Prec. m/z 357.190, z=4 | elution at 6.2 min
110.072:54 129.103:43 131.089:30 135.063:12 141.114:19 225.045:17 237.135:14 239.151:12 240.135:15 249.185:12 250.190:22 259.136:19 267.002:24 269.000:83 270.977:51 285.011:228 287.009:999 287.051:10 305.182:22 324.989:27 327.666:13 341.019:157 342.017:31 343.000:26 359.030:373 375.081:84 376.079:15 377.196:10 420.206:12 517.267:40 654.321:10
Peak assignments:
  305.182 y3
  420.206 y4
  517.267 y5
  259.136 y5++
  654.321 y6
  327.666 y6++
  377.196 y7++
  129.103 y1-H2O
  239.151 b2-H2O
  240.135 b2-NH3
  110.072 immonium H
Proposed sequence: KQLDSTVHPDTGK (probable, 90%)
Mods: none
Elemental formula: C60H100N18O22
Backbone bonds with an ion: 5 of 12
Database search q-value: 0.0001
Taxon: Saccharomyces cerevisiae
Order not shown by the fragments: K1-T6, T11-K13

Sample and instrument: The origin of the sample is Saccharomyces cerevisiae. The sample was digested using trypsin. Fragmentation | HCD.